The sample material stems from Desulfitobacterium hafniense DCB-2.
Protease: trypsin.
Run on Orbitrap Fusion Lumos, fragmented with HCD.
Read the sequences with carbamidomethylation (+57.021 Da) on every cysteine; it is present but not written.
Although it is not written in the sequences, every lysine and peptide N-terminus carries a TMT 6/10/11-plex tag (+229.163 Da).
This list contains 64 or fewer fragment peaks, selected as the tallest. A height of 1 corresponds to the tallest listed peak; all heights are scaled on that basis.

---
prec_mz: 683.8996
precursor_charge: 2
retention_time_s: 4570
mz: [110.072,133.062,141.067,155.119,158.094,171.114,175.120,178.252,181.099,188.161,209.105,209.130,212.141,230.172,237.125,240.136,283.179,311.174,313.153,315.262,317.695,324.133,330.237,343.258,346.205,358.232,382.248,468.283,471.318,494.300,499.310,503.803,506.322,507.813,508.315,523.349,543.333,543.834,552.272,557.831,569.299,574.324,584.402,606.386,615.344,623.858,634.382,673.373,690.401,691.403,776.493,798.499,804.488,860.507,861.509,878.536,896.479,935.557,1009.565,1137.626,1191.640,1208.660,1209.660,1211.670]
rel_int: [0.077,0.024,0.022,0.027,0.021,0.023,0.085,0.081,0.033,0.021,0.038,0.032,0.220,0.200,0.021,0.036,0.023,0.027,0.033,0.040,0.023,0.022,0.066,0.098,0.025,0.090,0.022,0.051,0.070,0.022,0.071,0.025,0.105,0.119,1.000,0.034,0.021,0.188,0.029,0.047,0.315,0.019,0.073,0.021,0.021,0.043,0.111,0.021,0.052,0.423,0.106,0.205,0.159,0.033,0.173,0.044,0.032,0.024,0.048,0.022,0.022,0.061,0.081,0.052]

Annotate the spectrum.
110.072: imm. H, 158.094: y1-NH3, 175.120: y1, 230.172: whole tag, 324.133: internal DHA, 330.237: a1, 358.232: b1, 468.283: b6(2+), 471.318: b2, 503.803: b7(2+), 552.272: y4-NH3, 569.299: y4, 584.402: b3, 798.499: b5, 896.479: y7, 935.557: b6, 1009.565: y8

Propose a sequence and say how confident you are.
QLIVDHAWR, firm